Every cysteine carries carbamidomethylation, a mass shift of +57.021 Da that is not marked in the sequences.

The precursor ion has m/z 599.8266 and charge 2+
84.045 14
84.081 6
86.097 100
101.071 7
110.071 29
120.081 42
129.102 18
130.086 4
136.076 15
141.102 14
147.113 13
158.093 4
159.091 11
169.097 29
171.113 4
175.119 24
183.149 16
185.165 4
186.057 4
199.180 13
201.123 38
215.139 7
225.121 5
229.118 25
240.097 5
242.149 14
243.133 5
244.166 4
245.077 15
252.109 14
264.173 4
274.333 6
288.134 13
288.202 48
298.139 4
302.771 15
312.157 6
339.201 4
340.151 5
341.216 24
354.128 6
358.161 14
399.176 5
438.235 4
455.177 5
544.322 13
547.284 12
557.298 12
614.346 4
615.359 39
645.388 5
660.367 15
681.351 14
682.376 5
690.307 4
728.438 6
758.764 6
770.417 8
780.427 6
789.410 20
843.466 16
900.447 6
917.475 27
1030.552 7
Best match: APIQELGSDLR (prob. 0.99)
PTMs: none
Chemical formula: C51H87N15O18
Precursor error: +2.7 ppm
Share of listed intensity explained: 38%
Measured neutral mass: 1197.639 Da
Residues the ladder does not order: A1-P2, G7-D9
Fragment ions:
84.045 14 imm E-H2O
84.081 6 unassigned
86.097 100 imm L/I
101.071 7 imm Q
110.071 29 unassigned
120.081 42 unassigned
129.102 18 unassigned
130.086 4 unassigned
136.076 15 unassigned
141.102 14 a2
147.113 13 unassigned
158.093 4 y1-NH3
159.091 11 unassigned
169.097 29 b2
171.113 4 unassigned
175.119 24 y1
183.149 16 unassigned
185.165 4 unassigned
186.057 4 unassigned
199.180 13 unassigned
201.123 38 unassigned
215.139 7 unassigned
225.121 5 unassigned
229.118 25 unassigned
240.097 5 unassigned
242.149 14 unassigned
243.133 5 unassigned
244.166 4 unassigned
245.077 15 unassigned
252.109 14 unassigned
264.173 4 b3-H2O
274.333 6 unassigned
288.134 13 unassigned
288.202 48 y2
298.139 4 unassigned
302.771 15 unassigned
312.157 6 unassigned
339.201 4 internal-PIQ
340.151 5 unassigned
341.216 24 unassigned
354.128 6 unassigned
358.161 14 unassigned
399.176 5 unassigned
438.235 4 unassigned
455.177 5 unassigned
544.322 13 unassigned
547.284 12 y5
557.298 12 unassigned
614.346 4 unassigned
615.359 39 unassigned
645.388 5 unassigned
660.367 15 y6
681.351 14 unassigned
682.376 5 unassigned
690.307 4 unassigned
728.438 6 unassigned
758.764 6 unassigned
770.417 8 unassigned
780.427 6 unassigned
789.410 20 y7
843.466 16 unassigned
900.447 6 y8-NH3
917.475 27 y8
1030.552 7 y9
Likely interfering peptide: EDIDIAVQAAR (2+), giving b2 245.08, b3 358.16, y5 544.32, y6 615.36, y7 728.44, y8 843.47

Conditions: Source species: Drosophila melanogaster. Digestion of the proteins employed trypsin. The spectra come from Q Exactive HF, and fragmentation was by HCD.